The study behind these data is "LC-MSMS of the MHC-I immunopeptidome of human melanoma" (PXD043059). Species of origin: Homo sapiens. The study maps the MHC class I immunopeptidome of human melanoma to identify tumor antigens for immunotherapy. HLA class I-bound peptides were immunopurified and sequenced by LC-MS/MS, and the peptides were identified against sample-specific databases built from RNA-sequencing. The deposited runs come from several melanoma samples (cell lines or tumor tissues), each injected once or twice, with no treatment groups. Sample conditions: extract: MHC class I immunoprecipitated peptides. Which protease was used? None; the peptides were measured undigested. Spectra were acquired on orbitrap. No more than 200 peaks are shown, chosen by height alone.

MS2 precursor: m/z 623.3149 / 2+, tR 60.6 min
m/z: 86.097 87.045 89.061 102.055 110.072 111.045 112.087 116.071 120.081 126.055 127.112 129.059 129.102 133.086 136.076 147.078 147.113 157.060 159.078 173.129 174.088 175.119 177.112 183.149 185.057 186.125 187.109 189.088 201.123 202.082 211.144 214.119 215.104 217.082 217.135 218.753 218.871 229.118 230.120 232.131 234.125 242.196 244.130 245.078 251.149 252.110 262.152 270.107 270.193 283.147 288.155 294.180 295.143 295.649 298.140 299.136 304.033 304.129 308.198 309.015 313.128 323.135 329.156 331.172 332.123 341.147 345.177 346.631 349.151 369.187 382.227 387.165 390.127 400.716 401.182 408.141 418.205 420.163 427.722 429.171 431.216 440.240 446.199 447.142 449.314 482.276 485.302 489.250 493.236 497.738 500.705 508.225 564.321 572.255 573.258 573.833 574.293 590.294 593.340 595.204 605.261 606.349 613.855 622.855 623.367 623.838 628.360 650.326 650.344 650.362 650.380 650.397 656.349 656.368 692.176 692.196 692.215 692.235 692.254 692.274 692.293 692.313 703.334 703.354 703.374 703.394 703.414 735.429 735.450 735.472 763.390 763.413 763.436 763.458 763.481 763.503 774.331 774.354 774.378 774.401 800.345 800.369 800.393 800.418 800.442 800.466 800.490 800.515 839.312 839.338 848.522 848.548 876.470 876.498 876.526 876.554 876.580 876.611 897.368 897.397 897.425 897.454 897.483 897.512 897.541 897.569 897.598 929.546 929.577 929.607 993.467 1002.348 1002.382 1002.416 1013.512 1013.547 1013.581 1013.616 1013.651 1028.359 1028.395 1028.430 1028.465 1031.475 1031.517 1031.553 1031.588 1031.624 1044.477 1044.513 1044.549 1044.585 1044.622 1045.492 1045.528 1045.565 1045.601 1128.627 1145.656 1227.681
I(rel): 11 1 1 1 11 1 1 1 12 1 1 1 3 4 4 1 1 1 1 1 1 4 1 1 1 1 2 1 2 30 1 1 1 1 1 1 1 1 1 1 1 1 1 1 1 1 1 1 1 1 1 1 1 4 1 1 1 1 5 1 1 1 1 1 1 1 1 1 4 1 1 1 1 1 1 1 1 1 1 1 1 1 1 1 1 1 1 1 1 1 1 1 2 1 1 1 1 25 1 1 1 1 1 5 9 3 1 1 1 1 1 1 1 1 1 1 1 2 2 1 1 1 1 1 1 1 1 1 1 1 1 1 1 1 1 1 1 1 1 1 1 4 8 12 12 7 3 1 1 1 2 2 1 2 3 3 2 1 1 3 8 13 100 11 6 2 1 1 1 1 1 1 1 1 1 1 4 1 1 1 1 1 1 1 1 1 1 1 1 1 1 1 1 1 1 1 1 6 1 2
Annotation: 86.097 immonium L/I, 112.087 immonium R-NH3, 120.081 immonium F, 174.088 a2, 175.119 y1, 183.149 int. PL-CO, 185.057 b2-NH3, 202.082 b2, 211.144 int. PL, 262.152 y2, 295.649 y6 2+, 308.198 int. PPL, 331.172 y3-H2O, 332.123 b3-NH3, 349.151 b3, 400.716 y8 2+, 418.205 y4-H2O, 429.171 b4-NH3, 440.240 y9-H2O 2+, 446.199 b4, 493.236 y5, 590.294 y6, 656.349 b6, 703.374 y7, 800.418 y8, 897.454 b9, 897.483 y9, 1044.549 y10
Candidate peptides:
- SNFPPLPGSSSR: 99%
Modifications: none; Molecular formula: C54H84N16O18; Calculated mass: 1244.6149 Da; Error: +0.2 ppm; Backbone bonds with an ion: 9 of 11; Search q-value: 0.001; Protein: La-related protein 4 (LARP4, Q71RC2); Precursor neutral mass: 1244.615 Da